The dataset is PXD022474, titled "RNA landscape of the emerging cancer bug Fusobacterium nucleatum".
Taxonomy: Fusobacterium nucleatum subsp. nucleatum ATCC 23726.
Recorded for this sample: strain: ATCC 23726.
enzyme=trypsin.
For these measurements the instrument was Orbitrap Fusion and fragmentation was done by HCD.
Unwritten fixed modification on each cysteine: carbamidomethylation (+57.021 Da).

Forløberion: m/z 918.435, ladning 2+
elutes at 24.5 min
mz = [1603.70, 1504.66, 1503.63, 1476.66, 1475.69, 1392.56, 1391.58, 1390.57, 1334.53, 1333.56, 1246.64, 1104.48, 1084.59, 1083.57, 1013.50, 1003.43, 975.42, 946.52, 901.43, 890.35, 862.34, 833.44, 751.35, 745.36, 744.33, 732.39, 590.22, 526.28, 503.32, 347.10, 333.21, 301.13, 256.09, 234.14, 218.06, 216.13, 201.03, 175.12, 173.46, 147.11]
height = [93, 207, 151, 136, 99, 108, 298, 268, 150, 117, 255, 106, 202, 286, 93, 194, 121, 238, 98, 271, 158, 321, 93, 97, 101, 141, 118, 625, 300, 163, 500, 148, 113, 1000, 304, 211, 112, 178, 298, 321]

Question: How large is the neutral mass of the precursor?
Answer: From (m/z − 1.00728) × 2 we get 1834.855 Da.

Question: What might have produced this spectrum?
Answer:
  GCESGVYHLTNDGIVSK	99%

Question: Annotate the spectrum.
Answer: 147.11 [y1], 234.14 [y2], 333.21 [y3], 503.32 [y5], 732.39 [y7], 833.44 [y8], 946.52 [y9], 1083.57 [y10], 1246.64 [y11], 218.06 [b2], 347.10 [b3], 590.22 [b6], 890.35 [b8], 1003.43 [b9], 1104.48 [b10], 1333.56 [b12], 1390.57 [b13], 1503.63 [b14], 216.13 [y2-H2O], 301.13 [int(YH)], 1391.58 [b13 13C]